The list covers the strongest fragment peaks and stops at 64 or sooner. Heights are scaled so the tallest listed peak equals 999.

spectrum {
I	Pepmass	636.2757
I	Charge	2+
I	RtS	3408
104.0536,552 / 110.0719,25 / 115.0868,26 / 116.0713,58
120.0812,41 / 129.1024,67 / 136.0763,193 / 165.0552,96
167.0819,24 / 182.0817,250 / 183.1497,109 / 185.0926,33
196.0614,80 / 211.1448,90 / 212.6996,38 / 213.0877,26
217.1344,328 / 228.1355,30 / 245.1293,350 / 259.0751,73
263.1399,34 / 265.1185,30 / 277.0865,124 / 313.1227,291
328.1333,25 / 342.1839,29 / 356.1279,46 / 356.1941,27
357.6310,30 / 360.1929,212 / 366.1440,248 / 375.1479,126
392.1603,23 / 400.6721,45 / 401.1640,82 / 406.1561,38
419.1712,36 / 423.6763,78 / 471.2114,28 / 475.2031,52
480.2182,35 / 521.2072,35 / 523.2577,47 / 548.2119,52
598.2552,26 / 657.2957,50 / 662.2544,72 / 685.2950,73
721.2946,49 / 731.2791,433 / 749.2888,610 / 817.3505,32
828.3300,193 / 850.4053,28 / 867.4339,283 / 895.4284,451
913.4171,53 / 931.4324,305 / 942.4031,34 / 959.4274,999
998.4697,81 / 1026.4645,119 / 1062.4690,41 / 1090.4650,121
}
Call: RM[+15.9949]DENSPLMY - 0.99
Modified residues: oxidation on M2 | Chemical formula: C52H82N14O19S2 | Precursor error: +3.6 ppm | Matched intensity: 70% | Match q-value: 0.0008 | Protein: Inositol 1,4,5-trisphosphate-gated calcium channel ITPR1 (ITPR1, Q14643) | Neutral mass: 1270.537 Da
Peak annotations:
104.0536,immonium M
136.0763,immonium Y
167.0819,internal SP-H2O
182.0817,y1+
183.1497,internal PL-CO
185.0926,internal SP
211.1448,internal PL
313.1227,y2+
342.1839,internal PLM
366.1440,b6-H2O++
375.1479,b6++
401.1640,b3-H2O+
419.1712,b3+
423.6763,b7++
471.2114,b8-H2O++
480.2182,b8++
523.2577,y4+
548.2119,b4+
598.2552,b5-CH4SO+
662.2544,b5+
685.2950,b6-CH4SO+
721.2946,a6+
731.2791,b6-H2O+
749.2888,b6+
828.3300,b7-H2O+
895.4284,b8-CH4SO+
931.4324,a8+
942.4031,b8-NH3+
959.4274,b8+
1026.4645,b9-CH4SO+
1062.4690,a9+
1090.4650,b9+

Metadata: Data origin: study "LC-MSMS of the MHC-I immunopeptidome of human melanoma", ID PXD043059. The sample is from Homo sapiens. Conditions of this sample: extract: MHC class I immunoprecipitated peptides. Protease: none. Instrument used: orbitrap.